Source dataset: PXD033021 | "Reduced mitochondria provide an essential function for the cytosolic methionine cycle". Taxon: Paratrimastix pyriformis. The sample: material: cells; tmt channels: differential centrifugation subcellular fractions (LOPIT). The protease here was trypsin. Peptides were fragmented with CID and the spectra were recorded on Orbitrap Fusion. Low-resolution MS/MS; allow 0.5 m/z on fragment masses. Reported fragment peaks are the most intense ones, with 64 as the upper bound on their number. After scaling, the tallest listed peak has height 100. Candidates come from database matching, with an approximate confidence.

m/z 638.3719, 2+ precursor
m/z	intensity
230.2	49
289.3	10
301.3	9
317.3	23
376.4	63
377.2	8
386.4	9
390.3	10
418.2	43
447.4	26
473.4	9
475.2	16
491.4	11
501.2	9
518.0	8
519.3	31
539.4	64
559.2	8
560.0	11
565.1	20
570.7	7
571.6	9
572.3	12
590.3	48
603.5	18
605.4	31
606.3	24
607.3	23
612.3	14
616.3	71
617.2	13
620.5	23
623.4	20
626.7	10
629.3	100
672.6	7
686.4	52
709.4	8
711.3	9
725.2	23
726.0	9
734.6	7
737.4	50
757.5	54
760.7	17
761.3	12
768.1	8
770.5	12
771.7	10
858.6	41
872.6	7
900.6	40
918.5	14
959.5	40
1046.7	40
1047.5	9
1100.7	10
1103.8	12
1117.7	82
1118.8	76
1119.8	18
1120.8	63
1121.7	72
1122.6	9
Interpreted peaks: 376.4 y(1) +K(+229.16), 539.4 y(2) +Y, 686.4 y(3) +F, 757.5 y(4) +A, 858.6 y(5) +T, 959.5 y(6) +T, 317.3 b(1) +(+229.16)-S, 418.2 b(2) +T, 519.3 b(3) +T, 590.3 b(4) +A, 737.4 b(5) +F, 900.6 b(6) +Y, 572.3 b(4)-H2O, 289.3 a(1), 390.3 a(2), 491.4 a(3), 709.4 a(5), 872.6 a(6), 629.3 precursor-H2O²⁺
Shortlist:
1. (+229.16)-STTAFYK(+229.16) [0.99]
PTMs: a TMT 6/10/11-plex tag on the N-terminus and a TMT 6/10/11-plex tag on K7
Bond coverage: 6 of 6
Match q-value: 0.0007
Source protein: Formate transporter (PAPYR_6261, A0ABQ8UFT4)
Residues: 166-172
Precursor neutral mass: 1274.729 Da